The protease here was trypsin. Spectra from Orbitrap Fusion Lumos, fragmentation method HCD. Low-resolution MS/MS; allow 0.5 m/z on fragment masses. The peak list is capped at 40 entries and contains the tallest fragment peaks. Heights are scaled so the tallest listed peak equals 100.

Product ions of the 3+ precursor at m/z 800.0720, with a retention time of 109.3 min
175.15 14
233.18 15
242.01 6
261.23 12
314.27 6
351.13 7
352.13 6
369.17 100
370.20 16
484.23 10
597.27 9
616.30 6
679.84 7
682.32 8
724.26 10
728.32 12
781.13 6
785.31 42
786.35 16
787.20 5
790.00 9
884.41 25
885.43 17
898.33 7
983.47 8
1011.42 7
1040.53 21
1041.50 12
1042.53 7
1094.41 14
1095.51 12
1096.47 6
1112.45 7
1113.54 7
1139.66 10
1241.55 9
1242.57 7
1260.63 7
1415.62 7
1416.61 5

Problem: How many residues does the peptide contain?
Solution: 21 amino acid residues.

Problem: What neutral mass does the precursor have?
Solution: 2397.194 Da; that is (m/z − 1.00728) times 3.

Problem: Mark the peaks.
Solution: y1 175.15, a2 233.18, b2 261.23, y3-H2O 351.13, y3 369.17, y3 isotope 370.20, y4 484.23, y5 597.27, b11²⁺ 679.84, b5 682.32, y6 728.32, y7 785.31, y7 isotope 786.35, y8 884.41, y8 isotope 885.43, b7 898.33, y9 983.47, b8 1011.42, y10 1040.53, y10 isotope 1041.50, b9-H2O 1094.41, b9-H2O isotope 1095.51, b9 1112.45, y11 1139.66, b10-H2O 1241.55, b10-H2O isotope 1242.57, b12 1415.62, b12 isotope 1416.61

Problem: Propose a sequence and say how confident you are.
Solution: FLEYETDLTFVGVVGMLDPPR (confidence 0.99)

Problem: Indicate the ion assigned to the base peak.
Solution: m/z: 369.17 | Ion: y3 | Description: the last 3 residues (PPR), charge 1+